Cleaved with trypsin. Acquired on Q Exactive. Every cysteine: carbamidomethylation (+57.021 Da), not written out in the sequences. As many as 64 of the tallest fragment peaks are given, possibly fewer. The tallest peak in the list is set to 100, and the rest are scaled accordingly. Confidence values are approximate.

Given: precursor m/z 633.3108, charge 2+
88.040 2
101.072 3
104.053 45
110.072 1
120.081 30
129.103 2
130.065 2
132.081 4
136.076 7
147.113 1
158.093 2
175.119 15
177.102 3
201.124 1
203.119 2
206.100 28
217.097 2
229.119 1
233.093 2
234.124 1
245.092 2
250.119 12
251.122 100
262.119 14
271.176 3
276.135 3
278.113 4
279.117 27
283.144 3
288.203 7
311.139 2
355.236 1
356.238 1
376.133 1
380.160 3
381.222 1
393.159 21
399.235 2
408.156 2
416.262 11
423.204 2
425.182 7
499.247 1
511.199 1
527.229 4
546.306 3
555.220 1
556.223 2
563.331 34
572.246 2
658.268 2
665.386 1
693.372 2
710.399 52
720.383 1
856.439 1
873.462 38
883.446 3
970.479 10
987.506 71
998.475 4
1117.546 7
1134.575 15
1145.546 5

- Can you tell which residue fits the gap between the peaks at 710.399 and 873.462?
  The difference is 163.063, which corresponds to tyrosine (Y), residue mass 163.063.

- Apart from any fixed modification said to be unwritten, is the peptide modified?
  Modifications to report: none.

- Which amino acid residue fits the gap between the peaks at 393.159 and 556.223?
  They sit 163.064 apart, and that matches tyrosine (Y) (residue mass 163.063).

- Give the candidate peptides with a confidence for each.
  MFNYFFQLR
P(correct): 99%
Lower-ranked matches: n/a

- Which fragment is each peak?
  y(1)+	175.119
y(2)+	288.203
y(3)+	416.262
y(4)+	563.331
y(5)+	710.399
y(6)+	873.462
y(7)+	987.506
y(8)+	1134.575
b(2)+	279.117
b(3)+	393.159
b(4)+	556.223
y(1)-NH3+	158.093
y(2)-NH3+	271.176
y(3)-NH3+	399.235
y(4)-NH3+	546.306
y(5)-NH3+	693.372
y(6)-NH3+	856.439
y(7)-NH3+	970.479
y(8)-NH3+	1117.546
b(3)-NH3+	376.133
a(2)+	251.122
int. FN-CO	234.124
int. NY-CO	250.119
int. FN	262.119
int. FQ	276.135
int. NY	278.113
int. YF-CO	283.144
int. YF	311.139
int. FFQ	423.204
int. FNY	425.182
int. FNYF	572.246
imm Q	101.072
imm M	104.053
imm F	120.081
imm Y	136.076

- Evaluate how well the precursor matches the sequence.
  The m/z calculates to 633.3104, so the error is +0.6 ppm.